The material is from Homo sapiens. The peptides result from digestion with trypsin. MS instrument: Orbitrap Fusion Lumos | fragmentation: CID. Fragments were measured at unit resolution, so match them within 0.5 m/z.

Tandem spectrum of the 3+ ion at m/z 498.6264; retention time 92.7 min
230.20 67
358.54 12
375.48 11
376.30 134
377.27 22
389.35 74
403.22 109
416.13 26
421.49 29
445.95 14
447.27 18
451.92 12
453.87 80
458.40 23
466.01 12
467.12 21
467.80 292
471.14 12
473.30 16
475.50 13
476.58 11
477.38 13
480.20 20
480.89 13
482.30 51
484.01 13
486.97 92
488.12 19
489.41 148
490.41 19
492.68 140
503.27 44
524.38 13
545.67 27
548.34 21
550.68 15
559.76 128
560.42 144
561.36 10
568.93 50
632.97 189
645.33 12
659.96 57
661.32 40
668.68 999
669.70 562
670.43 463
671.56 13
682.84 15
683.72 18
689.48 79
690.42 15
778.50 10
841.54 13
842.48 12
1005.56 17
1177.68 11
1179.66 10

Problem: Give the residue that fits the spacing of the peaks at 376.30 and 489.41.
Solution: The gap amounts to 113.11; the matching residue is leucine or isoleucine (L/I) at residue mass 113.08.

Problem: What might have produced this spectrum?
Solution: (tmt)-M(ox)ILSDEAIK(tmt)
Estimated confidence: firm

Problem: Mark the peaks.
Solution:
376.30 → y1
403.22 → b5++ or y5++
467.80 → b6++
489.41 → y2
492.68 → parent-H2O+++
559.76 → b8++ or y8++
560.42 → y3
561.36 → y3 isotope
689.48 → y4

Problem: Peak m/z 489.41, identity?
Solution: m/z 489.41 corresponds to y2, i.e. the last 2 residues (IK), charge 1+.

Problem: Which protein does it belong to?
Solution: Transport and Golgi organization protein 1 homolog (MIA3, Q5JRA6), residues 1256 to 1264.

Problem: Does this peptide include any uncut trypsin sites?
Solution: No missed cleavages.

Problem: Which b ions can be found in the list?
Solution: b6.